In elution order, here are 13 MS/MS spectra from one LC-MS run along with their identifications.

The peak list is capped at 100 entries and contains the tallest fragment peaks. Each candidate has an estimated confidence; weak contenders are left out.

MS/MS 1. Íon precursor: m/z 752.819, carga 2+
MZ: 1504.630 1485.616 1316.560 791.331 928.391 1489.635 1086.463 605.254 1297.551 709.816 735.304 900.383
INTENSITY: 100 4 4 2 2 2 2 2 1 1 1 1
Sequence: TSTEGTHWGGNDDK
Match confidence: fairly high
Theoretical neutral mass: 1503.6226 Da; Bonds covered: 5 of 13; Residues whose order the peaks leave open: T1-S2, T3-E4, G5-T6, G9-K14
Interpreted peaks: y6 = 605.254; y7 = 791.331; y8 = 928.391; y10 = 1086.463; y12 = 1316.560; b8 = 900.383; precursor = 1504.630

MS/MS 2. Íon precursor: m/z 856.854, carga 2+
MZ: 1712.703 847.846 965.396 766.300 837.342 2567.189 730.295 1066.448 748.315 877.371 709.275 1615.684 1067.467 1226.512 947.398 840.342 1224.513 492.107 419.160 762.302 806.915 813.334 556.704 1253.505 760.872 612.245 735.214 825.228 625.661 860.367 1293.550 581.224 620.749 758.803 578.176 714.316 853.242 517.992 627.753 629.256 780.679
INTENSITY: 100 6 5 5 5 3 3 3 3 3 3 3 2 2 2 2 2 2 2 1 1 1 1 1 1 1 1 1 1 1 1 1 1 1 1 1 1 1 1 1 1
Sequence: AGADSSSATGAAGSC[Carbamidomethyl]EGEK
Match confidence: fairly high
Theoretical neutral mass: 1711.6955 Da; Bonds covered: 6 of 18; Residues whose order the peaks leave open: A1-S6, S7-A8, G10-A11, S14-K19
Interpreted peaks: y6 = 709.275; y7 = 766.300; y8 = 837.342; y10 = 965.396; y11 = 1066.448; y13 = 1224.513; b9 = 748.315; b12 = 947.398; y14-H2O = 1293.550; b8-H2O = 629.256; b9-H2O = 730.295; precursor-H2O++ = 847.846; precursor = 1712.703

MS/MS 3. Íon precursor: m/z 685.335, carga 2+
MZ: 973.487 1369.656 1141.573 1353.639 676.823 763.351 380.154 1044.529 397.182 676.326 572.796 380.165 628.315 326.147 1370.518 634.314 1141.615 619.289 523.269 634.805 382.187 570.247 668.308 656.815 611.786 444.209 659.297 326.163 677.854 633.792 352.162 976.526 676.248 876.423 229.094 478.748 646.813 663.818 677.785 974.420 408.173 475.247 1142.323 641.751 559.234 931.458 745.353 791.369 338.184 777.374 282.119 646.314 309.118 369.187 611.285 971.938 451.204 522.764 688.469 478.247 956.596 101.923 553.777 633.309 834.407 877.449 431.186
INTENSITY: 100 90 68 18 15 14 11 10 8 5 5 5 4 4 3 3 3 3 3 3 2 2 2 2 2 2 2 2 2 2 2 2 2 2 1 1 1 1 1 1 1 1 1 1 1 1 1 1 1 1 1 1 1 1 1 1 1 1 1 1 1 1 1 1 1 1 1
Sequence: NNPAPISGGSHYR
Match confidence: high
Theoretical neutral mass: 1368.6535 Da; Bonds covered: 10 of 12; Residues whose order the peaks leave open: G9-S10, Y12-R13
Interpreted peaks: y2 = 338.184; y3 = 475.247; y5 = 619.289; y6 = 676.326; y7 = 763.351; y8 = 876.423; y9 = 973.487; y10 = 1044.529; y10++ = 522.764; y11 = 1141.573; y12++ = 628.315; b2 = 229.094; b3 = 326.147; b4 = 397.182; y6-NH3 = 659.297; y9-H2O++ = 478.247; b3-NH3 = 309.118; b4-NH3 = 380.154; b9-NH3 = 791.369; a4 = 369.187; precursor-NH3++ = 676.823; GSH internal = 282.119

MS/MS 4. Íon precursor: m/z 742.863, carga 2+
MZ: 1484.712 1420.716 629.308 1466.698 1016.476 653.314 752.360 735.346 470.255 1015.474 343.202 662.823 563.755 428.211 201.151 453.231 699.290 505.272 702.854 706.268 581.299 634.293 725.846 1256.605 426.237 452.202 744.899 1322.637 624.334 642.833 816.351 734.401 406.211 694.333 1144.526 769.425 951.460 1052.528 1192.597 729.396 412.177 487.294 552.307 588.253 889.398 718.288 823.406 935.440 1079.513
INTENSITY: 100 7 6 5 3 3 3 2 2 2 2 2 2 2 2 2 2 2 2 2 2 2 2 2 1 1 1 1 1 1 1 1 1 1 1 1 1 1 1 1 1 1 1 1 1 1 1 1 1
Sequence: VELQQAVEHM[Oxidation]ER
Match confidence: fairly high
Theoretical neutral mass: 1483.7089 Da; Bonds covered: 4 of 11; Residues whose order the peaks leave open: V1-E2, L3-Q4, Q5-A6, V7-E8, H9-R12
Interpreted peaks: y4 = 588.253; y6 = 816.351; y8 = 1015.474; y10 = 1256.605; b4 = 470.255; y5-H2O = 699.290; y6-CH4SO = 752.360; y7-CH4SO = 823.406; y8-CH4SO = 951.460; y9-CH4SO = 1079.513; y9-NH3++ = 563.755; y10-CH4SO = 1192.597; b4-NH3 = 453.231; b5-NH3 = 581.299; precursor = 1484.712

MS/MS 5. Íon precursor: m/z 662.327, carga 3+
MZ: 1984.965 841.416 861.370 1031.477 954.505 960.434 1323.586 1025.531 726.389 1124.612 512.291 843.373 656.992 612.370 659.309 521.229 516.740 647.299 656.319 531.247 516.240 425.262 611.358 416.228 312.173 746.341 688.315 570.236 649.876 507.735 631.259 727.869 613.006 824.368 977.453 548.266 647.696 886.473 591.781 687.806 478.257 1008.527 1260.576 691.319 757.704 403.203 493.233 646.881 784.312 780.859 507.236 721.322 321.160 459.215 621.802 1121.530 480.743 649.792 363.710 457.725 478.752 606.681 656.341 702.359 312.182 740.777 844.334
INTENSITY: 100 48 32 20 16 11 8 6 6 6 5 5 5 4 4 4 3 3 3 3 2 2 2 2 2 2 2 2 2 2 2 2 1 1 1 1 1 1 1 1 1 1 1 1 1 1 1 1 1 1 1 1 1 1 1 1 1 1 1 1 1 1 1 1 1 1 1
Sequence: RGTTDQSDVAIDDVSLHR
Match confidence: high
Theoretical neutral mass: 1983.9610 Da; Bonds covered: 13 of 17; Residues whose order the peaks leave open: R1-T4, H17-R18
Interpreted peaks: y2 = 312.182; y3 = 425.262; y4 = 512.291; y5 = 611.358; y6 = 726.389; y7 = 841.416; y8 = 954.505; y9 = 1025.531; y10 = 1124.612; y13++ = 727.869; b4 = 416.228; b5 = 531.247; b6 = 659.309; b7 = 746.341; b8 = 861.370; b9 = 960.434; b10 = 1031.477; b10++ = 516.240; b13++ = 687.806; b15++ = 780.859; y9-NH3 = 1008.527; b8-H2O = 843.373; b8-NH3 = 844.334; b10-H2O++ = 507.236; b10-NH3++ = 507.735; precursor-H2O+++ = 656.319; precursor = 1984.965

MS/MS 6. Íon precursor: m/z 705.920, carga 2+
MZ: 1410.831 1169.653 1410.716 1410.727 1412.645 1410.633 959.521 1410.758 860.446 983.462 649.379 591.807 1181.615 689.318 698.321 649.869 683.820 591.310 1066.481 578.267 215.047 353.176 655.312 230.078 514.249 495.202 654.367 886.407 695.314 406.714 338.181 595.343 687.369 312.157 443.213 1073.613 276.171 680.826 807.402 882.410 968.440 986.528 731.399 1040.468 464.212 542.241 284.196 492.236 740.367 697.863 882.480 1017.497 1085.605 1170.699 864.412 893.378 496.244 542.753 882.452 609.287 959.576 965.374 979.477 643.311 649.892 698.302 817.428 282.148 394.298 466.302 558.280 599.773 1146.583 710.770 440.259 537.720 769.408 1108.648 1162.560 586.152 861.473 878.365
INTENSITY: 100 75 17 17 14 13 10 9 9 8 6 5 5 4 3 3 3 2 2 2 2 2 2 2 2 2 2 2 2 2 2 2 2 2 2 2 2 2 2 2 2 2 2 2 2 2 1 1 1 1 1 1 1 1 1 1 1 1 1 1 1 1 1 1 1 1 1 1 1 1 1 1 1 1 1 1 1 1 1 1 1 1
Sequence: IKPIVEETVVAGR
Match confidence: high
Theoretical neutral mass: 1409.8242 Da; Bonds covered: 6 of 12; Residues whose order the peaks leave open: P3-I4, E7-V10, A11-R13
Interpreted peaks: y7 = 731.399; y8 = 860.446; y9 = 959.521; y11 = 1169.653; y12++ = 649.379; b10 = 1108.648; precursor = 1410.831

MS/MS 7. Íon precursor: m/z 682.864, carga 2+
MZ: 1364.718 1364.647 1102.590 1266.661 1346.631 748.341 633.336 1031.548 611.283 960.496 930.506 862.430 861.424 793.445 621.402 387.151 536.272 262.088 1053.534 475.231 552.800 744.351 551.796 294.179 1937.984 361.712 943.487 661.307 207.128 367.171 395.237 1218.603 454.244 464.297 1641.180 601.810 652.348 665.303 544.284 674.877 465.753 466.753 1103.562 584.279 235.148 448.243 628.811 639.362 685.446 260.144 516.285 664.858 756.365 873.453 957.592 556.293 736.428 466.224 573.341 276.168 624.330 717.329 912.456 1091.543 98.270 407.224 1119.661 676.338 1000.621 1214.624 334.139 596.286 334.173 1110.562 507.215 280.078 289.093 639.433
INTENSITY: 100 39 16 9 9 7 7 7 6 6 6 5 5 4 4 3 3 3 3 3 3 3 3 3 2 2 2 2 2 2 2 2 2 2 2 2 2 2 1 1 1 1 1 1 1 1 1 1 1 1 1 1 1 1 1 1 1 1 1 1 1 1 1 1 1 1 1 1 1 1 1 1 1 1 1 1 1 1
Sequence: VYATHGDLITFK
Match confidence: high
Theoretical neutral mass: 1363.7136 Da; Bonds covered: 9 of 11; Residues whose order the peaks leave open: L8-T10
Interpreted peaks: y2 = 294.179; y5 = 621.402; y6 = 736.428; y7 = 793.445; y8 = 930.506; y8++ = 465.753; y9 = 1031.548; y9++ = 516.285; y10 = 1102.590; y10++ = 551.796; y11++ = 633.336; b3 = 334.173; b10++ = 536.272; b11 = 1218.603; y2-H2O = 276.168; y11-H2O++ = 624.330; b6-H2O = 611.283; b10-H2O = 1053.534; a2 = 235.148; precursor = 1364.718; ATHG internal = 367.171

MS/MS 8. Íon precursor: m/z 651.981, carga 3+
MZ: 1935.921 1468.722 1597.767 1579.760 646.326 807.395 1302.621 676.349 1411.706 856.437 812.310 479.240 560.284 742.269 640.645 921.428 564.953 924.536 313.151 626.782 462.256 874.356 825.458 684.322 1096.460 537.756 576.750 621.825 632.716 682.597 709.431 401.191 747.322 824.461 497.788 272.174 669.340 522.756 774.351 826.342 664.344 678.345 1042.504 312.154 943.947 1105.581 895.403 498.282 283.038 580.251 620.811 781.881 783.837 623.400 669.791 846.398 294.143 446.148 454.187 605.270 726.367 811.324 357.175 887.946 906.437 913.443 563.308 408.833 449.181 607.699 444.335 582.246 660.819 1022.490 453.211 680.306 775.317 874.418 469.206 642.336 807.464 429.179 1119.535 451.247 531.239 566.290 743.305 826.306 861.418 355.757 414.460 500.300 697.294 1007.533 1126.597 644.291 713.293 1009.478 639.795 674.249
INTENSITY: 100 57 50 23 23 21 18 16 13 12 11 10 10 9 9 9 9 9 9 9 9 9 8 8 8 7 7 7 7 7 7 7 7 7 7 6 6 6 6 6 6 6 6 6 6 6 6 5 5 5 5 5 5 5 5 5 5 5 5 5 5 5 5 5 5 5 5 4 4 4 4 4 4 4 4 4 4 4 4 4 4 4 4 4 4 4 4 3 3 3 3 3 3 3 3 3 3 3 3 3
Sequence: QDIEGGNDMAVDHQALLK
Match confidence: high
Theoretical neutral mass: 1952.9262 Da; Bonds covered: 9 of 17; Residues whose order the peaks leave open: D2-I3, G6-N7, A10-V11, H13-K18
Interpreted peaks: y6 = 709.431; y7 = 824.461; y9++ = 497.788; y10++ = 563.308; y11++ = 620.811; y13 = 1411.706; y14 = 1468.722; y15 = 1597.767; y17++ = 913.443; b3 = 357.175; y12-NH3++ = 669.340; y15-H2O = 1579.760; b6-H2O = 582.246; b8-H2O = 811.324; b8-NH3 = 812.310; b17-H2O++ = 895.403

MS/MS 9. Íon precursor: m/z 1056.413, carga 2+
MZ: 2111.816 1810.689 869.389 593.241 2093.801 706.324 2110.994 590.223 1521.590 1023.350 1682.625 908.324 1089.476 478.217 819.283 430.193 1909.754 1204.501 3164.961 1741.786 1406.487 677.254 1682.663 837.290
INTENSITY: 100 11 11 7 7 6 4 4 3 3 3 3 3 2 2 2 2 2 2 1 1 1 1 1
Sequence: DSVQC[Carbamidomethyl]SC[Carbamidomethyl]ADGYYLDTDDK
Match confidence: high
Theoretical neutral mass: 2110.8096 Da; Bonds covered: 12 of 17; Residues whose order the peaks leave open: D1-S2, G10-Y11, T15-K18
Interpreted peaks: y4 = 478.217; y5 = 593.241; y6 = 706.324; y7 = 869.389; y9 = 1089.476; y10 = 1204.501; y14 = 1682.625; y15 = 1810.689; y16 = 1909.754; b4 = 430.193; b5 = 590.223; b6 = 677.254; b7 = 837.290; b8 = 908.324; b9 = 1023.350; b12 = 1406.487; precursor = 2111.816

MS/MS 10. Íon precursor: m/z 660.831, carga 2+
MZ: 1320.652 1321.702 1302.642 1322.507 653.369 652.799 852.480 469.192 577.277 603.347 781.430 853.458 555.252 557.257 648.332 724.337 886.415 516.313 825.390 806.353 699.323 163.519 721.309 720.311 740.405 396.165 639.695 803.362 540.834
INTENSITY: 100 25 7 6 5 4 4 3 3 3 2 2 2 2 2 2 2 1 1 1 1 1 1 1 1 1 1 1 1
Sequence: [Gln->pyro-Glu]-QDLEAQHVLER
Match confidence: fairly high
Theoretical neutral mass: 1319.6470 Da; Bonds covered: 4 of 10; Residues whose order the peaks leave open: Q1-E4, V8-R11
Interpreted peaks: y4 = 516.313; y5 = 653.369; y6 = 781.430; b4 = 469.192; precursor = 1320.652

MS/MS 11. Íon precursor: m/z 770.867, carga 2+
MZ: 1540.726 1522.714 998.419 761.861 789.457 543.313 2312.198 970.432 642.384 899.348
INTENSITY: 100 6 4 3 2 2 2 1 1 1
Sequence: HGSFC[Carbamidomethyl]YFVGPEIK
Match confidence: fairly high
Theoretical neutral mass: 1539.7180 Da; Bonds covered: 3 of 12; Residues whose order the peaks leave open: H1-Y6, G9-K13
Interpreted peaks: y5 = 543.313; y6 = 642.384; y7 = 789.457; b7 = 899.348; b8 = 998.419; precursor-H2O++ = 761.861; precursor = 1540.726

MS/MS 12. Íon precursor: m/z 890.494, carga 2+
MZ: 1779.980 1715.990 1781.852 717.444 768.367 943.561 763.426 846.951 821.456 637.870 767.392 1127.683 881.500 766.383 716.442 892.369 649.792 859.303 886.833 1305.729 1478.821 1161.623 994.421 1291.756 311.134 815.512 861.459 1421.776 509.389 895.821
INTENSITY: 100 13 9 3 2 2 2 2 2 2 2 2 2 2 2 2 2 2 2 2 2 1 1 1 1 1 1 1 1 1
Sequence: AALSM[Oxidation]YIAQVKLTAQR
Match confidence: fairly high
Theoretical neutral mass: 1778.9713 Da; Bonds covered: 6 of 15; Residues whose order the peaks leave open: A1-Y6, K11-L12, T13-R16
Interpreted peaks: y6 = 716.442; y7 = 815.512; y8 = 943.561; y10 = 1127.683; b7 = 766.383; b12 = 1305.729; precursor-H2O++ = 881.500; precursor = 1779.980

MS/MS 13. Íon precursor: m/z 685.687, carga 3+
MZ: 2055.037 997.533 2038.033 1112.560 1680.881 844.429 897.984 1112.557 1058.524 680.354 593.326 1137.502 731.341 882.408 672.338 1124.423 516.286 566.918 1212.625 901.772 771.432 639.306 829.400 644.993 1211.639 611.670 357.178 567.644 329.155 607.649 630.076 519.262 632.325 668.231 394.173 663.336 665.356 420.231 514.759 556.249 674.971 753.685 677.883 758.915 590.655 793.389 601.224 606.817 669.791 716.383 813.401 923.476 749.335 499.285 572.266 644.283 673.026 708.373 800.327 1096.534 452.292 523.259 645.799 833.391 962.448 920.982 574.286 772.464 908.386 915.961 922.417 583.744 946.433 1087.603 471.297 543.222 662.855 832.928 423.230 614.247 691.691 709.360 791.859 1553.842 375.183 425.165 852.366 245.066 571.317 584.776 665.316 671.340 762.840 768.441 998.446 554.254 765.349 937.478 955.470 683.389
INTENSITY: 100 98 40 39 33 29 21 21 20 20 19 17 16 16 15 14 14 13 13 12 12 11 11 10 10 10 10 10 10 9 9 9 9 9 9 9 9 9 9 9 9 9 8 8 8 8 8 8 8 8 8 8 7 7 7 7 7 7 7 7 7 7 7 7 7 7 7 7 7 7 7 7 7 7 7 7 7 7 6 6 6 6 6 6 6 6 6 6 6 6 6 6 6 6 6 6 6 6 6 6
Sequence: M[Oxidation]NLQDLLVDPETVVHSTK
Match confidence: fairly high
Theoretical neutral mass: 2054.0354 Da; Bonds covered: 7 of 17; Residues whose order the peaks leave open: M1-L3, Q4-L6, P10-E11, T12-V13, V14-K18
Interpreted peaks: y5 = 571.317; y7 = 771.432; y9 = 997.533; y10 = 1112.557; y11 = 1211.639; y12++ = 662.855; y15 = 1680.881; b6 = 731.341; b7 = 844.429; b9 = 1058.524; b5-CH4SO = 554.254; b5-NH3 = 601.224; precursor = 2055.037; LQD internal = 357.178

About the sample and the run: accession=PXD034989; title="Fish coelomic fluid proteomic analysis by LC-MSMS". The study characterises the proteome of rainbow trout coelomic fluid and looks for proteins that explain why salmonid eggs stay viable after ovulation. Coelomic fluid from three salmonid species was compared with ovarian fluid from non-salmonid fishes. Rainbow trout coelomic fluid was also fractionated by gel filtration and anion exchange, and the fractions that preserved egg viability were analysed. Conditions of this sample: organism: Oncorhynchus mykiss. The protease used was trypsin. Measured on timsTOF Pro.